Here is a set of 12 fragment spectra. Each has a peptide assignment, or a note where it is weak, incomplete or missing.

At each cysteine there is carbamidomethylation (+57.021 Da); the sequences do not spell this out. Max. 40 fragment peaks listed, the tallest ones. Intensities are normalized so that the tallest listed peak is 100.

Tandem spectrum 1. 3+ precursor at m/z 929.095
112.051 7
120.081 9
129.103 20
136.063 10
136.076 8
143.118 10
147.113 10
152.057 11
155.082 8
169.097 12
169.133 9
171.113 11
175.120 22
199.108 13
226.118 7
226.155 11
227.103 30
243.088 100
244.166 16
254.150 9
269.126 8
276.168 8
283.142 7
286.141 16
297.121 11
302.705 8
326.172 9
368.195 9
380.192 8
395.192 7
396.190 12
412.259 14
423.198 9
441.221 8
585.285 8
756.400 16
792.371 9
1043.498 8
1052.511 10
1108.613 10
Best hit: VDAVAEVEDDQDPVPEVSVAQT[Phospho]PAPK - strong, 85%
Intensity explained: 22%; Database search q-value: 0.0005; Neutral mass: 2784.263 Da; Residues the ladder does not order: V1-A3, V4-E6, V7-V19, A20-T22, P23-A24
Peaks accounted for: 129.103 = y1-H2O | 286.141 = b3 | 244.166 = y2 | 412.259 = y4 | 226.155 = y2-H2O | 1108.613 = y11-H3PO4 | 147.113 = y1 | 792.371 = y7 | 585.285 = b6

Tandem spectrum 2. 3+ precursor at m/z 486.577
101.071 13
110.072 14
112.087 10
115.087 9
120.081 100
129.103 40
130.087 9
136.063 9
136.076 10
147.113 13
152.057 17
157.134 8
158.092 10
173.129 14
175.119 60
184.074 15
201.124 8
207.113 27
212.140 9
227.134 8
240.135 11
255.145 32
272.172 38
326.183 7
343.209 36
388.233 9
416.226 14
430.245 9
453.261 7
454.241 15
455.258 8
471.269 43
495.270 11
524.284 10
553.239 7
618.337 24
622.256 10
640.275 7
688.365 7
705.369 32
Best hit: KSS[Phospho]AVSISFQAPR - weak, 55%; else KS[Phospho]SAVSISFQAPR - weak, 40%
Too few site-determining ions to place the modification firmly.
Neutral mass: 1456.709 Da
Peaks accounted for, taking the likeliest candidate: 120.081 = immonium F | 175.119 = y1 | 471.269 = y4 | 272.172 = y2 | 343.209 = y3 | 255.145 = y2-NH3 | 705.369 = y6 | 618.337 = y5 | 454.241 = y4-NH3 | 173.129 = int(SI-CO) | 101.071 = immonium Q | 112.087 = immonium R-NH3 | 622.256 = b6-H2O | 158.092 = y1-NH3 | 201.124 = int(SI) | 455.258 = b5-H3PO4 | 326.183 = y3-NH3 | 553.239 = b5 | 640.275 = b6 | 453.261 = y4-H2O

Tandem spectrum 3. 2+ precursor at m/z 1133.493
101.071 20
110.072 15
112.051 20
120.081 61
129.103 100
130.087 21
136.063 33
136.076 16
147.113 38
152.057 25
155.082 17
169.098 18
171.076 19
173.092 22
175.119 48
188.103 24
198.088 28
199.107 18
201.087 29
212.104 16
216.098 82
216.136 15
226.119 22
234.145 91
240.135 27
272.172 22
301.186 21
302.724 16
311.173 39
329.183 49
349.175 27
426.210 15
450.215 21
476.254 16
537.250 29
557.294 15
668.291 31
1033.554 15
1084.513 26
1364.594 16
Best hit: NTLFTQVANRNS[Phospho]GDMSTDSK - strong, 95%
Intensity explained: 64%; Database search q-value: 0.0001; Neutral mass: 2264.971 Da; Residues the ladder does not order: N1-T2, T5-D14
Peaks accounted for: 129.103 = y1-H2O | 234.145 = y2 | 216.098 = b2 | 120.081 = immonium F | 329.183 = b3 | 311.173 = b3-H2O | 147.113 = y1 | 668.291 = y6 | 537.250 = y5 | 198.088 = b2-H2O | 349.175 = y3 | 1084.513 = p-H3PO4^2+ | 188.103 = a2 | 130.087 = y1-NH3 | 301.186 = a3 | 450.215 = y4 | 101.071 = immonium Q | 1364.594 = y13-H3PO4 | 476.254 = b4 | 216.136 = y2-H2O

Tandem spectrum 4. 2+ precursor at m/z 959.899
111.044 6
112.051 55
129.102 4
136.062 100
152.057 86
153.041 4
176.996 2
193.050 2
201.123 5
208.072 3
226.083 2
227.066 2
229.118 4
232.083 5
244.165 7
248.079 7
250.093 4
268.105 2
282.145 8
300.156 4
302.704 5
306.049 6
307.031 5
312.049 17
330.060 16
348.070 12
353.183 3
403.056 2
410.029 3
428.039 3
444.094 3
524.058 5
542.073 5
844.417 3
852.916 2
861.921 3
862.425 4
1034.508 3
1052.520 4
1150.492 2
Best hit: EVAASNVS[Phospho]GGESRPSS[Phospho]PK - very weak, 10%; else EVAASNVSGGES[Phospho]RPSS[Phospho]PK - very weak, 10%; else EVAASNVSGGESRPS[Phospho]S[Phospho]PK - very weak, 10%; else EVAAS[Phospho]NVSGGESRPSS[Phospho]PK - very weak, 10%
Too few site-determining ions to place the modification firmly.
Neutral mass: 1917.783 Da
Peaks accounted for, taking the likeliest candidate: 282.145 = b3-H2O | 244.165 = y2 | 201.123 = a2 | 129.102 = y1-H2O | 300.156 = b3 | 229.118 = b2 | 353.183 = b4-H2O | 1150.492 = y11-H3PO4

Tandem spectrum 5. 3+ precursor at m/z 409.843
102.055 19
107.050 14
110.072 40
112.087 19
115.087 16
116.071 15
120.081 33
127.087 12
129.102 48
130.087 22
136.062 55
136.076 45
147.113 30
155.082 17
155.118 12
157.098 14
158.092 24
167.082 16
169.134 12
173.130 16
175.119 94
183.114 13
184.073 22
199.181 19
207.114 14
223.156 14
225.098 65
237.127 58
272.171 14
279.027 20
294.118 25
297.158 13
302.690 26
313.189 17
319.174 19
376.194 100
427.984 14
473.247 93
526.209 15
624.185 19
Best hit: SHS[Phospho]YSLPGSGR - moderate, 70%; else SHSY[Phospho]SLPGSGR - very weak, 15%; else SHSYS[Phospho]LPGSGR - very weak, 10%
Too few site-determining ions to place the modification firmly.
Neutral mass: 1226.507 Da
Peaks accounted for, taking the likeliest candidate: 376.194 = y4 | 175.119 = y1 | 473.247 = y5 | 225.098 = b2 | 237.127 = y5^2+ | 136.076 = immonium Y | 110.072 = immonium H | 294.118 = b3-H3PO4 | 158.092 = y1-NH3 | 319.174 = y3 | 112.087 = immonium R-NH3 | 624.185 = b5-H2O | 155.082 = int(PG) | 127.087 = int(PG-CO)

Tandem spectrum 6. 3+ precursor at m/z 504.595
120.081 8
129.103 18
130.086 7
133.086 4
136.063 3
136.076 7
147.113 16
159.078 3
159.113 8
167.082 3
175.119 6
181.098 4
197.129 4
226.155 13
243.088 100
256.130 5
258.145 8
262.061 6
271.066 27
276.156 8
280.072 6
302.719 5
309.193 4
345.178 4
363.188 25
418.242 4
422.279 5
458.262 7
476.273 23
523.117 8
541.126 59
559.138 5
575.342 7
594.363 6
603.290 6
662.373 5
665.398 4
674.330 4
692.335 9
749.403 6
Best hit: KPT[Phospho]ITAASSVISEK - strong, 95%
Intensity explained: 40%; Neutral mass: 1510.763 Da; Residues the ladder does not order: K1-P2, T3-A6
Peaks accounted for: 363.188 = y3 | 476.273 = y4 | 129.103 = y1-H2O | 147.113 = y1 | 226.155 = b2 | 692.335 = b6 | 276.156 = y2 | 258.145 = y2-H2O | 130.086 = y1-NH3 | 458.262 = y4-H2O | 575.342 = y5 | 749.403 = y7 | 603.290 = b5-H2O | 594.363 = b6-H3PO4 | 422.279 = b4-H3PO4 | 662.373 = y6 | 665.398 = b7-H3PO4 | 345.178 = y3-H2O | 309.193 = b3-H3PO4 | 674.330 = b6-H2O

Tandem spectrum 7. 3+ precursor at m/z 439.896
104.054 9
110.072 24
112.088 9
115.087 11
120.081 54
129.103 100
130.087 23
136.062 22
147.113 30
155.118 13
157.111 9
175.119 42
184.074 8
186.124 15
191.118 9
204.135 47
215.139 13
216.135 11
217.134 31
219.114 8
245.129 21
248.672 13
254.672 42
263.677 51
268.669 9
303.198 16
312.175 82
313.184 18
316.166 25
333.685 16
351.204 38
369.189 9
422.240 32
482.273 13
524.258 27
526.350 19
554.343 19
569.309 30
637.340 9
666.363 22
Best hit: RKSS[Phospho]LPFAFGK - weak, 60%; else RKS[Phospho]SLPFAFGK - very weak, 35%
Too few site-determining ions to place the modification firmly.
Neutral mass: 1316.666 Da
Peaks accounted for, taking the likeliest candidate: 129.103 = y1-H2O | 120.081 = immonium F | 204.135 = y2 | 351.204 = y3 | 422.240 = y4 | 147.113 = y1 | 569.309 = y5 | 316.166 = int(PFA) | 130.087 = y1-NH3 | 666.363 = y6 | 554.343 = b5-H3PO4 | 333.685 = y6^2+ | 186.124 = y2-H2O | 112.088 = immonium R-NH3

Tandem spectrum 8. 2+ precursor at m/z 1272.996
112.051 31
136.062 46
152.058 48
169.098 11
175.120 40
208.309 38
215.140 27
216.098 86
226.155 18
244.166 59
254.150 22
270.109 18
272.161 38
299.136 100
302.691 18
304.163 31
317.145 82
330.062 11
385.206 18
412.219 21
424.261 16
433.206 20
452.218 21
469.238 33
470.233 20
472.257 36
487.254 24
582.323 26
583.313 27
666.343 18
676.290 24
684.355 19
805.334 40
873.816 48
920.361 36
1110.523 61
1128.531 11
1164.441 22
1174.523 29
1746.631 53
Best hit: TNTLGLTPGDES[Phospho]DEDDENEEER - very strong, 99%
Intensity explained: 63%; Neutral mass: 2543.977 Da; Residues the ladder does not order: T1-N2, L4-G5, L6-D13, E14-D15, N18-E19
Peaks accounted for: 299.136 = b3-H2O | 216.098 = b2 | 317.145 = b3 | 1746.631 = y15-H3PO4 | 873.816 = y15-H3PO4^2+ | 175.120 = y1 | 805.334 = y6 | 272.161 = int(TLG) | 920.361 = y7 | 469.238 = b5-H2O | 304.163 = y2 | 215.140 = int(TL) | 583.313 = b6-NH3 | 582.323 = b6-H2O | 676.290 = y5 | 487.254 = b5 | 254.150 = int(TLG-H2O) | 1164.441 = y9 | 412.219 = b4-H2O | 433.206 = y3 | 470.233 = b5-NH3 | 684.355 = b7-NH3 | 270.109 = int(PGD)

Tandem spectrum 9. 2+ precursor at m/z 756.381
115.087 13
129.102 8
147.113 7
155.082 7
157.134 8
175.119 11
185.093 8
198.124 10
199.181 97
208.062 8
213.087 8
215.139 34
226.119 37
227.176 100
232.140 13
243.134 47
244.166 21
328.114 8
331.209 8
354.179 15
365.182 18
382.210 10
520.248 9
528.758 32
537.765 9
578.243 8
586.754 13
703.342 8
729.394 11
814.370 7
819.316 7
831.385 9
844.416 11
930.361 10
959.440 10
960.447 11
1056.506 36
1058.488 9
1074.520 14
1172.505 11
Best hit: LIIPQQSSFSS[Phospho]PK - weak, 55%; else LIIPQQSSFS[Phospho]SPK - very weak, 15%; else LIIPQQSS[Phospho]FSSPK - very weak, 10%; else LIIPQQS[Phospho]SFSSPK - very weak, 10%
Too few site-determining ions to place the modification firmly.
Neutral mass: 1510.747 Da
Peaks accounted for, taking the likeliest candidate: 227.176 = b2 | 199.181 = a2 | 226.119 = int(PQ) | 244.166 = y2 | 354.179 = int(PQQ) | 1074.520 = y10-H3PO4 | 586.754 = y10^2+ | 1172.505 = y10 | 198.124 = int(PQ-CO) | 930.361 = y8-NH3 | 537.765 = y10-H3PO4^2+ | 129.102 = y1-H2O | 578.243 = y10-NH3^2+ | 147.113 = y1

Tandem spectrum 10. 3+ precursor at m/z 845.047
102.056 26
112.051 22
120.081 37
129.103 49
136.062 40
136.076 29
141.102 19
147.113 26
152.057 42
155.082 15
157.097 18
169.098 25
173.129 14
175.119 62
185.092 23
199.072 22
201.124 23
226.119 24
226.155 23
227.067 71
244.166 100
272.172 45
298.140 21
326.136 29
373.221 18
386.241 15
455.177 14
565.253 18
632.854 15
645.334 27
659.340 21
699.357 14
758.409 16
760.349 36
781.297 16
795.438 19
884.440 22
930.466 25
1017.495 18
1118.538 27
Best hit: SPFNSSASPAGSGAVTSGLDS[Phospho]SNLSR - weak, 45%; else SPFNSSASPAGSGAVTSGLDSS[Phospho]NLSR - very weak, 30%; else SPFNSSASPAGSGAVTSGLDSSNLS[Phospho]R - very weak, 10%
Too few site-determining ions to place the modification firmly.
Neutral mass: 2532.119 Da
Peaks accounted for, taking the likeliest candidate: 175.119 = y1 | 120.081 = immonium F | 760.349 = y7-H3PO4 | 1118.538 = y11-H3PO4 | 645.334 = y6-H3PO4 | 930.466 = y9-H3PO4 | 226.119 = int(PAG) | 185.092 = b2 | 157.097 = a2 | 1017.495 = y10-H3PO4

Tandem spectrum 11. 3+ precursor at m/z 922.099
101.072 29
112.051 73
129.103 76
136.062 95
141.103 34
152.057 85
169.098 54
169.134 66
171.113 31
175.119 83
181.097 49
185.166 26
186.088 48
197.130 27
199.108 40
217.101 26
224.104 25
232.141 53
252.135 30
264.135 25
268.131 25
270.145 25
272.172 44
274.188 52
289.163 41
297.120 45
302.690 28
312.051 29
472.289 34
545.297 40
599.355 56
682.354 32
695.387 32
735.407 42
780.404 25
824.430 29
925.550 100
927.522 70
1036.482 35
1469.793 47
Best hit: M[Oxidation]PPSQSGS[Phospho]PGSSVPTSSATPTKPVEVR - very weak, 30%; else M[Oxidation]PPSQS[Phospho]GSPGSSVPTSSATPTKPVEVR - very weak, 10%; else M[Oxidation]PPSQSGSPGS[Phospho]SVPTSSATPTKPVEVR - very weak, 5%; else M[Oxidation]PPS[Phospho]QSGSPGSSVPTSSATPTKPVEVR - very weak, 5%
Too few site-determining ions to place the modification firmly.
Neutral mass: 2763.275 Da
Peaks accounted for, taking the likeliest candidate: 925.550 = y8 | 175.119 = y1 | 599.355 = y5 | 274.188 = y2 | 181.097 = b2-CH4SO | 1469.793 = y14 | 735.407 = y14^2+ | 252.135 = int(ATP-H2O) | 101.072 = immonium Q | 217.101 = a2 | 270.145 = int(ATP)

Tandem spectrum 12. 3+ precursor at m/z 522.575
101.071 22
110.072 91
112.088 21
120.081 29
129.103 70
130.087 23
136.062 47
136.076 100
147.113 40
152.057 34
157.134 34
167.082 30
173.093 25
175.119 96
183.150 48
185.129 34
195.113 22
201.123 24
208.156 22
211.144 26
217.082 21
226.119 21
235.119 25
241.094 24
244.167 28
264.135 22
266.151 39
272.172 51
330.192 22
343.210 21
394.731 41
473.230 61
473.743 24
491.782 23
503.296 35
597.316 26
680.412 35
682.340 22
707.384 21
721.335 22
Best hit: EAT[Phospho]VPPAVASEESAK - weak, 60%
Neutral mass: 1564.703 Da
Peaks accounted for: 129.103 = y1-H2O | 147.113 = y1 | 173.093 = a2 | 201.123 = y2-NH3 | 130.087 = y1-NH3 | 721.335 = y7

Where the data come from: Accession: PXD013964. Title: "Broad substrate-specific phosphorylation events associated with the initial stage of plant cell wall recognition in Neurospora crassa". This one is from Neurospora crassa. Digestion of the proteins employed trypsin. The measurements were made on Q Exactive.